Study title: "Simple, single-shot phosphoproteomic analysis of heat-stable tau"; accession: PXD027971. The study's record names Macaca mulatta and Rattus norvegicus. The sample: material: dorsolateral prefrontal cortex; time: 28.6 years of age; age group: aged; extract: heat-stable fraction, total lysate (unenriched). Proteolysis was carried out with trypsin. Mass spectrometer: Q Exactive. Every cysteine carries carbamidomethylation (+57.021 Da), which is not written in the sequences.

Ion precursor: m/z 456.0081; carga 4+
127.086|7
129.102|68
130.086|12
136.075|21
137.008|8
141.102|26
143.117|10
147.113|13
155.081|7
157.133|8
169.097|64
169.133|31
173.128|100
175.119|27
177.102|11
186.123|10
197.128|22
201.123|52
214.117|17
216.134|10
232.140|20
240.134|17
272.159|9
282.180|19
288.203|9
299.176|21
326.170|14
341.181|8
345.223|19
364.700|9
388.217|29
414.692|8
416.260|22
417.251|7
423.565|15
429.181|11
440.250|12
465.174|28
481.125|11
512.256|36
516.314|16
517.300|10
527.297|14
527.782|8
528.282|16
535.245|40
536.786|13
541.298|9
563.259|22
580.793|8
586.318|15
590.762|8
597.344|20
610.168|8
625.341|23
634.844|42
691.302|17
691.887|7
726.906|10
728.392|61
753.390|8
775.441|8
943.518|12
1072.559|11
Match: SLAPALPVESKPDKPSGK (very strong)
Monoisotopic mass: 1820.0044 Da
Mass error: -0.6 ppm
Explained intensity: 47%
Cleavages seen: 12 of 17
Explained peaks:
147.113 → y1
388.217 → y4
516.314 → y5
728.392 → y7
364.700 → y7(2+)
943.518 → y9
1072.559 → y10
536.786 → y10(2+)
586.318 → y11(2+)
634.844 → y12(2+)
423.565 → y12(3+)
726.906 → y14(2+)
775.441 → y15(2+)
201.123 → b2
272.159 → b3
440.250 → b5
129.102 → y1-H2O
130.086 → y1-NH3
186.123 → y2-H2O
527.782 → y10-H2O(2+)
173.128 → a2
240.134 → internal APA
282.180 → internal LAP
326.170 → internal PVE
341.181 → internal KPD
541.298 → internal PVESK